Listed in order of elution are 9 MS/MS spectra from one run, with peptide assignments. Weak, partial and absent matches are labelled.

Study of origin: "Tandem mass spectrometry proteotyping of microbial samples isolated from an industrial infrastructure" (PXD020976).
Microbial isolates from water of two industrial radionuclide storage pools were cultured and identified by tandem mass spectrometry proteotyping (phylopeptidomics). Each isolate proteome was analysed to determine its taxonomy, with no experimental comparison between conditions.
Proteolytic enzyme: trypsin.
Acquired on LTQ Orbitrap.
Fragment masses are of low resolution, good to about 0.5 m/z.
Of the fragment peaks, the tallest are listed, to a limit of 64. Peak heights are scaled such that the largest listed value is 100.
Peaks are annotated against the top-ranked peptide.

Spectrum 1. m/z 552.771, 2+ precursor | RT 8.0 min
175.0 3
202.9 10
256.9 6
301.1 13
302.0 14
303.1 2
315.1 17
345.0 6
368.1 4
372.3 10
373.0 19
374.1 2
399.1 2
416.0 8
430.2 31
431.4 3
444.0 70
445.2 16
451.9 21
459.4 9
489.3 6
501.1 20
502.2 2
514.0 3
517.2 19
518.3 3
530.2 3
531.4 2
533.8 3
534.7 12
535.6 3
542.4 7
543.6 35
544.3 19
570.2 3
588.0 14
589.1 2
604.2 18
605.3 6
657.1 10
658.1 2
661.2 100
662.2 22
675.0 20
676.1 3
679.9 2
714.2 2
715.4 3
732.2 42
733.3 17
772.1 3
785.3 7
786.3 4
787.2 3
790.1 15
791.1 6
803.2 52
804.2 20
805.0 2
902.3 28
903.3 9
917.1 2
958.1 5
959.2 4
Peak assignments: 315.1 [y3]; 430.2 [y4]; 517.2 [y5]; 604.2 [y6]; 661.2 [y7]; 732.2 [y8]; 803.2 [y9]; 902.3 [y10]; 451.9 [y10 2+]; 202.9 [b2]; 302.0 [b3]; 373.0 [b4]; 444.0 [b5]; 501.1 [b6]; 588.0 [b7]; 675.0 [b8]; 790.1 [b9]; 958.1 [b11]; 714.2 [y8-H2O]; 785.3 [y9-H2O]; 570.2 [b7-H2O]; 657.1 [b8-H2O]; 772.1 [b9-H2O]; 175.0 [a2]; 345.0 [a4]; 416.0 [a5]; 543.6 [p-H2O 2+]; 374.1 [b4 13C]; 502.2 [b6 13C]; 518.3 [y5 13C]; 589.1 [b7 13C]; 605.3 [y6 13C]; 658.1 [b8-H2O 13C]; 662.2 [y7 13C]; 676.1 [b8 13C]; 733.3 [y8 13C]; 791.1 [b9 13C]; 804.2 [y9 13C]; 903.3 [y10 13C]
Top hit: AMVAAGSSDPAK (very high)
Matched intensity: 83%; Precursor neutral mass: 1103.527 Da

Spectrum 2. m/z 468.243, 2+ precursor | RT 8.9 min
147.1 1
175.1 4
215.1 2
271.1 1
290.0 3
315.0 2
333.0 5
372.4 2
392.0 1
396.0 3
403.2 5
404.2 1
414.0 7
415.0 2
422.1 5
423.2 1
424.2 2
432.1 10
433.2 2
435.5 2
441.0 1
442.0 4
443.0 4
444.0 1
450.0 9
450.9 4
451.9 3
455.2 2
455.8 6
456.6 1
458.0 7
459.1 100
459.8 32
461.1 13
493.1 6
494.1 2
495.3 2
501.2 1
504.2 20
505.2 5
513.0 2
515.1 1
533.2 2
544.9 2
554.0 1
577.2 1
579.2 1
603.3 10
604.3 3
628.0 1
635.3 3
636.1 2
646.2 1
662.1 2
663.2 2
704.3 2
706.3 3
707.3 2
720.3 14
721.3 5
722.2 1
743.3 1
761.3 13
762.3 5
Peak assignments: 290.0 [y2]; 403.2 [y3]; 504.2 [y4]; 603.3 [y5]; 333.0 [b4]; 432.1 [b5]; 315.0 [b4-H2O]; 414.0 [b5-H2O]; 761.3 [b8 or y7]; 459.1 [p-H2O 2+]; 404.2 [y3 13C]; 415.0 [b5-H2O 13C]; 433.2 [b5 13C]; 604.3 [y5 13C]
Top hit: SSGTVTLDR (very high)
Matched intensity: 50%; Precursor neutral mass: 934.471 Da

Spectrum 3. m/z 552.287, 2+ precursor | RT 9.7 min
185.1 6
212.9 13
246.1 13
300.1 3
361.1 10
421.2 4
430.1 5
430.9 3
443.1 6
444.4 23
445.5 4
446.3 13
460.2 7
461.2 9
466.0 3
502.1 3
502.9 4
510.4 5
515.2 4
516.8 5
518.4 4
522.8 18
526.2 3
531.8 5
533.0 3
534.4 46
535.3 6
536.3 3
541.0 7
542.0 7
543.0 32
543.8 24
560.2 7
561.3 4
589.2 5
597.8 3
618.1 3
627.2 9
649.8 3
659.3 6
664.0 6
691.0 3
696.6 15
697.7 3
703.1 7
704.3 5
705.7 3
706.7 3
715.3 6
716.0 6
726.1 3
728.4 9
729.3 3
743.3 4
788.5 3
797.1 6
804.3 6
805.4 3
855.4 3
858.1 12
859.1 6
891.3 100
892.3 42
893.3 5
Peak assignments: 246.1 [y2]; 361.1 [y3]; 460.2 [y4]; 589.2 [y5]; 804.3 [y7]; 891.3 [y8]; 446.3 [y8 2+]; 212.9 [b2]; 300.1 [b3]; 515.2 [b5]; 743.3 [b7]; 443.1 [y4-NH3]; 627.2 [b6-NH3]; 185.1 [a2]; 715.3 [a7]; 543.0 [p-H2O 2+]; 805.4 [y7 13C]; 892.3 [y8 13C]
Top hit: VISTNEVDAR (very high)
Matched intensity: 47%; Precursor neutral mass: 1102.559 Da

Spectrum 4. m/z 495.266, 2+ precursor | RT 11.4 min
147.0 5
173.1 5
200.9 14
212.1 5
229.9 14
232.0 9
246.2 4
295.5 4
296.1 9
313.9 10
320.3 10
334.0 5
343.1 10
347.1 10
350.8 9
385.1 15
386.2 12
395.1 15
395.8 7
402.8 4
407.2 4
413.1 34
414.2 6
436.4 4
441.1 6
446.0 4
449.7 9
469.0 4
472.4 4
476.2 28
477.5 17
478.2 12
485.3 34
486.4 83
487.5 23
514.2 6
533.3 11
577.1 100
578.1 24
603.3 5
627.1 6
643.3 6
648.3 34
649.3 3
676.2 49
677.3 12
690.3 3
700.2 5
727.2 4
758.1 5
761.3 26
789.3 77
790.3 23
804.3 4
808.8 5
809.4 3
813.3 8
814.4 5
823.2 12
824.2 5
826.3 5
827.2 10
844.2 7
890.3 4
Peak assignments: 232.0 [y2]; 347.1 [y3]; 476.2 [y4]; 577.1 [y5]; 676.2 [y6]; 789.3 [y7]; 890.3 [y8]; 200.9 [b2]; 313.9 [b3]; 413.1 [b4]; 514.2 [b5]; 643.3 [b6]; 296.1 [b3-H2O]; 173.1 [a2]; 395.1 [b4-H2O or y7 2+]; 486.4 [p-H2O 2+]; 414.2 [b4 13C]; 578.1 [y5 13C]; 677.3 [y6 13C]; 790.3 [y7 13C]
Top hit: VTLVTEDGR (very high)
Matched intensity: 57%; Precursor neutral mass: 988.517 Da

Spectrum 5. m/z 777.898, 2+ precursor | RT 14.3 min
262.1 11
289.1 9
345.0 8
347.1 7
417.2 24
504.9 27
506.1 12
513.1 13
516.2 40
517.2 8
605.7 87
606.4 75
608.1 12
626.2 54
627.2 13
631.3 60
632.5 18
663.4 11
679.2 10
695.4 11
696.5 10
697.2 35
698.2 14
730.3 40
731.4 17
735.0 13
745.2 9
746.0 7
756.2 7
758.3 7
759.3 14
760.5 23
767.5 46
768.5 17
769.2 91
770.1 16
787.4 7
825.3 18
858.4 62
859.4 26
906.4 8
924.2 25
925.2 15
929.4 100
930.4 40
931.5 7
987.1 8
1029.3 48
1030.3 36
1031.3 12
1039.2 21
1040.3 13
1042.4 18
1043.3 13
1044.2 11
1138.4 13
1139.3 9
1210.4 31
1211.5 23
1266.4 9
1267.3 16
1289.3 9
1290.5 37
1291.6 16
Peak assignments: 289.1 [y2]; 417.2 [y3]; 516.2 [y4]; 631.3 [y5]; 730.3 [y6]; 858.4 [y7]; 929.4 [y8]; 1042.4 [y9]; 1210.4 [y11]; 605.7 [y11 2+]; 663.4 [y12 2+]; 345.0 [b4]; 513.1 [b6]; 626.2 [b7]; 697.2 [b8]; 825.3 [b9]; 924.2 [b10]; 1138.4 [b12]; 1266.4 [b13]; 608.1 [b7-H2O]; 679.2 [b8-H2O]; 906.4 [b10-H2O]; 769.2 [p-H2O 2+]; 517.2 [y4 13C]; 627.2 [b7 13C]; 632.5 [y5 13C]; 698.2 [b8 13C]; 731.4 [y6 13C]; 859.4 [y7 13C]; 925.2 [b10 13C]; 930.4 [y8 13C]; 1043.3 [y9 13C]; 1139.3 [b12 13C]; 1211.5 [y11 13C]
Top hit: AGTDPALAQVDVQNR (very high)
Matched intensity: 64%; Precursor neutral mass: 1553.781 Da

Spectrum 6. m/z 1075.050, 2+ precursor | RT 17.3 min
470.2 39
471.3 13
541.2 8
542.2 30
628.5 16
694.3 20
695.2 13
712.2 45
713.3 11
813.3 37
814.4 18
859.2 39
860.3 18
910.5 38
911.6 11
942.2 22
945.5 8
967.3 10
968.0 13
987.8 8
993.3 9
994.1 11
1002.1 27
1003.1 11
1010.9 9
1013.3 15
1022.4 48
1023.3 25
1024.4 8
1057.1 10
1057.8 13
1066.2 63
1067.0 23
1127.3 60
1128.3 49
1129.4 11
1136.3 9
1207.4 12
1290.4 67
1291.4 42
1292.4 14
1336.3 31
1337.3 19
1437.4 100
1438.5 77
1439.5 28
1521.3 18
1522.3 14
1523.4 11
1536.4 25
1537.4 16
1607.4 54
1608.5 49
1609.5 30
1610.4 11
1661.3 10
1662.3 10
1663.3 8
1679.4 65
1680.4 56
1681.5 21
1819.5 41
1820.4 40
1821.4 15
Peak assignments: 470.2 [y4]; 541.2 [y5]; 813.3 [y8]; 942.2 [y9]; 1013.3 [y10]; 1127.3 [y12]; 1290.4 [y13]; 1437.4 [y14]; 1536.4 [y15]; 1607.4 [y16]; 1819.5 [y18]; 910.5 [y18 2+]; 967.3 [y19 2+]; 542.2 [b5]; 712.2 [b7]; 859.2 [b8]; 1022.4 [b9]; 1136.3 [b11]; 1207.4 [b12]; 1336.3 [b13]; 1521.3 [b15]; 1679.4 [b17]; 945.5 [b19 2+]; 694.3 [b7-H2O]; 1066.2 [p-H2O 2+]; 471.3 [y4 13C]; 713.3 [b7 13C]; 814.4 [y8 13C]; 860.3 [b8 13C]; 1023.3 [b9 13C]; 1128.3 [y12 13C]; 1291.4 [y13 13C]; 1337.3 [b13 13C]; 1438.5 [y14 13C]; 1522.3 [b15 13C]; 1537.4 [y15 13C]; 1680.4 [b17 13C]; 1820.4 [y18 13C]
Top hit: SKNPDAVFYGGAEGQSAPLLK (very high)
Matched intensity: 76%; Precursor neutral mass: 2148.085 Da

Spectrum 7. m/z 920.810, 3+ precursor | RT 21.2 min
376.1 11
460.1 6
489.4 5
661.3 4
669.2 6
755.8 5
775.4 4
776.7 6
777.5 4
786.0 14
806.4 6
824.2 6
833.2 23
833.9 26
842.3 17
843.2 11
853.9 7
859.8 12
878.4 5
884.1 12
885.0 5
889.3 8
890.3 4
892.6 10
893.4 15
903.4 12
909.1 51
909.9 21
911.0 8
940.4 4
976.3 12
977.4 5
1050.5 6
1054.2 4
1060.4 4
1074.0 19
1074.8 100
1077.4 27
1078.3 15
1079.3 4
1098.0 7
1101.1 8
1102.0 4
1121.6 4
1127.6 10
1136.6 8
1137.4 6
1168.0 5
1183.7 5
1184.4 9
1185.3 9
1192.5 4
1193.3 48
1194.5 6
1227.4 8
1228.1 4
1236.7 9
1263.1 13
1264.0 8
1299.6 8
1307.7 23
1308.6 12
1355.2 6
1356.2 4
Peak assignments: 376.1 [y4]; 661.3 [y7]; 775.4 [y8]; 889.3 [y9]; 976.3 [y10]; 1077.4 [y11]; 853.9 [y17 2+]; 940.4 [b10]; 786.0 [b16 2+]; 842.3 [b17 2+]; 893.4 [b18 2+]; 1050.5 [b21 2+]; 1101.1 [b22 2+]; 1136.6 [b23 2+]; 1193.3 [b24 2+]; 1236.7 [b25 2+]; 1307.7 [b27 2+]; 1060.4 [y11-NH3]; 669.2 [b14-H2O 2+]; 776.7 [b16-H2O 2+]; 833.2 [b17-H2O 2+]; 884.1 [b18-H2O 2+]; 1127.6 [b23-H2O 2+]; 1227.4 [b25-H2O 2+]; 1263.1 [b26-H2O 2+]; 890.3 [y9 13C]; 977.4 [y10 13C]; 1078.3 [y11 13C]
Top hit: ANLGAQQSGLNSTINTLTSNNTALSAAK (high)
Matched intensity: 44%; Precursor neutral mass: 2759.408 Da

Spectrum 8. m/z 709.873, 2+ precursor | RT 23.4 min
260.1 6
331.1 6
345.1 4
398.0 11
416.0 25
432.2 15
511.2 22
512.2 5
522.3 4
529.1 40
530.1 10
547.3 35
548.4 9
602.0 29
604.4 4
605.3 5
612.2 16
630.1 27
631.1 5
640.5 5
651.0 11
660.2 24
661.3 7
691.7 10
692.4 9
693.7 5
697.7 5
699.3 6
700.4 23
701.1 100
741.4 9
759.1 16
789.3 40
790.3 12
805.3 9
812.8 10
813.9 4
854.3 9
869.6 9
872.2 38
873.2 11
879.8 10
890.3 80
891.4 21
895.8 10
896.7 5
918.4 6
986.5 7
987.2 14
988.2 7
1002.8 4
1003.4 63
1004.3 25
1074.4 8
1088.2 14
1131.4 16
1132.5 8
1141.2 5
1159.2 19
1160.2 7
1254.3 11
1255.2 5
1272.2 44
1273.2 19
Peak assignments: 260.1 [y2]; 331.1 [y3]; 432.2 [y4]; 547.3 [y5]; 660.2 [y6]; 789.3 [y7]; 890.3 [y8]; 1003.4 [y9]; 1074.4 [y10]; 1131.4 [y11]; 345.1 [b4]; 416.0 [b5]; 529.1 [b6]; 630.1 [b7]; 759.1 [b8]; 872.2 [b9]; 987.2 [b10]; 1088.2 [b11]; 1159.2 [b12]; 1272.2 [b13]; 986.5 [y9-NH3]; 398.0 [b5-H2O]; 511.2 [b6-H2O]; 612.2 [b7-H2O]; 854.3 [b9-H2O]; 1141.2 [b12-H2O]; 1254.3 [b13-H2O]; 602.0 [y12 2+ or a7]; 701.1 [p-H2O 2+]; 512.2 [b6-H2O 13C]; 530.1 [b6 13C]; 548.4 [y5 13C]; 631.1 [b7 13C]; 661.3 [y6 13C]; 790.3 [y7 13C]; 873.2 [b9 13C]; 891.4 [y8 13C]; 988.2 [b10 13C]; 1004.3 [y9 13C]; 1132.5 [y11 13C]; 1160.2 [b12 13C]; 1255.2 [b13-H2O 13C]; 1273.2 [b13 13C]
Top hit: DTAGALTELDTALK (very high)
Matched intensity: 85%; Precursor neutral mass: 1417.731 Da

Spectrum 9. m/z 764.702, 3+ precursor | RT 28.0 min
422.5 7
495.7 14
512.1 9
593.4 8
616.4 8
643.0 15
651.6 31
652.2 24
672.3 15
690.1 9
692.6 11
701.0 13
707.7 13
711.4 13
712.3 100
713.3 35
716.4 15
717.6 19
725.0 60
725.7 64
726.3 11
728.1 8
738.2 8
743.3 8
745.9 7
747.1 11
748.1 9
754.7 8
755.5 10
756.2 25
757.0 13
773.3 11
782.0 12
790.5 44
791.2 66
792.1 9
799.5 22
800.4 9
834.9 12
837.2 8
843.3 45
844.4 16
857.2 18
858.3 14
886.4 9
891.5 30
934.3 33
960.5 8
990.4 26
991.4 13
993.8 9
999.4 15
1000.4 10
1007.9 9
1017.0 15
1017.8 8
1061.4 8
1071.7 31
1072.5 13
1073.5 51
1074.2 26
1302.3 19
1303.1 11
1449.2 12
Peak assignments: 712.3 [y6]; 843.3 [y7]; 422.5 [y7 2+]; 990.4 [y8]; 495.7 [y8 2+]; 1061.4 [y9]; 616.4 [b10 2+]; 1302.3 [b11]; 651.6 [b11 2+]; 725.7 [b12 2+]; 791.2 [b13 2+]; 960.5 [b16 2+]; 1073.5 [b18 2+]; 716.4 [b12-H2O 2+]; 1007.9 [b17-H2O 2+]; 713.3 [y6 13C]; 844.4 [y7 13C]; 991.4 [y8 13C]; 1303.1 [b11 13C]
Top hit: NQTASWQNDWAFMPNQLLK (low)
Precursor neutral mass: 2291.084 Da